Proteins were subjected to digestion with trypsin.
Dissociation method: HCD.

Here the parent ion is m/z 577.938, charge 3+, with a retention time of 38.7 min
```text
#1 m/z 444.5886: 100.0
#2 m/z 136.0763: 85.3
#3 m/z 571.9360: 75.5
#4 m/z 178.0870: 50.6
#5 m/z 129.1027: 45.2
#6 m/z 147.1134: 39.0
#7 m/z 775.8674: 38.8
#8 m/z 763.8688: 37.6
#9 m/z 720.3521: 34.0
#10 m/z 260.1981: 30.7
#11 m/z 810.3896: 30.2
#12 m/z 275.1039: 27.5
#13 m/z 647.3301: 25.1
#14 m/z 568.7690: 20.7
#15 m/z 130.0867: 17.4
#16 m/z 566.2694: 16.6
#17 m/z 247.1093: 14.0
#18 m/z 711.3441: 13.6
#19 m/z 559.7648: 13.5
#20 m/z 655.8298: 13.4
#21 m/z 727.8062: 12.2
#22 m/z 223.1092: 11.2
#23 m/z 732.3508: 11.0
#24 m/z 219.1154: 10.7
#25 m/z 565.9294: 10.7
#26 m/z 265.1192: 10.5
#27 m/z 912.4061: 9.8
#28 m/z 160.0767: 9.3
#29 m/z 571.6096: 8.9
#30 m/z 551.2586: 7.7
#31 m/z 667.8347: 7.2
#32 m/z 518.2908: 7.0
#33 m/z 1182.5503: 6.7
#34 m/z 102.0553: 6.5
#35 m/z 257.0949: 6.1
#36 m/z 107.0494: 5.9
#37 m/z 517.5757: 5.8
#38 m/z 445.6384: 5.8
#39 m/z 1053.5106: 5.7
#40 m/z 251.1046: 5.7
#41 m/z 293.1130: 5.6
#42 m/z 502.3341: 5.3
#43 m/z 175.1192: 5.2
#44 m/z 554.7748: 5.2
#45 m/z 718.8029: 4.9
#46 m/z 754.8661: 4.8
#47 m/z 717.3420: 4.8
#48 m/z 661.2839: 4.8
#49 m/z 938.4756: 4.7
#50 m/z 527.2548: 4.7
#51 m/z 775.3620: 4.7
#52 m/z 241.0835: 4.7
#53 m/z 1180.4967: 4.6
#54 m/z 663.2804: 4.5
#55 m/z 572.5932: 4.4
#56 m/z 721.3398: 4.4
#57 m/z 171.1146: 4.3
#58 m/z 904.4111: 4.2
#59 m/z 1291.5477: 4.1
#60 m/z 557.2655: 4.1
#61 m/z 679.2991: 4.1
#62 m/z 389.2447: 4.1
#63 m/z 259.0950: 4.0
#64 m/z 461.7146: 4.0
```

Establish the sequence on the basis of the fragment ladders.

The 3+ precursor ion, m/z 577.938, has neutral mass 1730.792 Da.

y ladder, read from the C-terminal end, beginning with water plus a proton (19.018):
y1 147.1134: +128.0956 = K
y2 260.1981: +113.0847 = L/I
y3 389.2447: +129.0466 = E
y4 518.2908: +129.0461 = E
y5 647.3301: +129.0393 = E
y6 810.3896: +163.0595 = Y
y7 938.4756: +128.0860 = K
y8 1053.5106: +115.0350 = D
y9 1182.5503: +129.0397 = E
From the last y ion up to MH+: 549.25 = residues not identified by this step

b ladder as read from the N-terminus, with a proton (1.007) as the base:
b2 293.1130: +292.1057 = a gap (could be E + Y, in either order)
b? 679.2991: +386.1861 = residues not identified by this step

From b 293.1130, y 1182.5503 and the neutral mass: 257.14 = a gap (could be E + K, or R + T, in either order)

Result: {292.1057}{257.14}EDKYEEELK, incomplete where a mass is shown. I and L are not distinguished.

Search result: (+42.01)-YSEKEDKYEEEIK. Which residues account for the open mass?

The gap of 292.1057 is (+42.01)-YS, calculated 292.106.
The gap of 257.14 is EK, calculated 257.138.
The peptide's calculated mass is 1730.789 Da.

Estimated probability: 0.99
Interpreted peaks:
| m/z | ion |
|---|---|
| 102.06 | immonium E |
| 129.10 | y1-H2O+ |
| 130.09 | y1-NH3+ |
| 136.08 | immonium Y |
| 147.11 | y1+ |
| 178.09 | a1+ |
| 241.08 | int(EE-H2O) |
| 259.10 | int(EE) |
| 260.20 | y2+ |
| 265.12 | a2+ |
| 275.10 | b2-H2O+ |
| 293.11 | b2+ |
| 389.24 | y3+ |
| 461.71 | b7++ |
| 518.29 | y4+ |
| 527.25 | y8++ |
| 571.94 | precursor-H2O+++ |
| 647.33 | y5+ |
| 655.83 | y10++ |
| 661.28 | b5-H2O+ |
| 663.28 | b10-H2O++ |
| 679.30 | b5+ |
| 711.34 | y11-H2O++ |
| 720.35 | y11++ |
| 727.81 | b11-H2O++ |
| 754.87 | y12-H2O++ |
| 763.87 | y12++ |
| 810.39 | y6+ |
| 904.41 | b7-H2O+ |
| 938.48 | y7+ |
| 1053.51 | y8+ |
| 1182.55 | y9+ |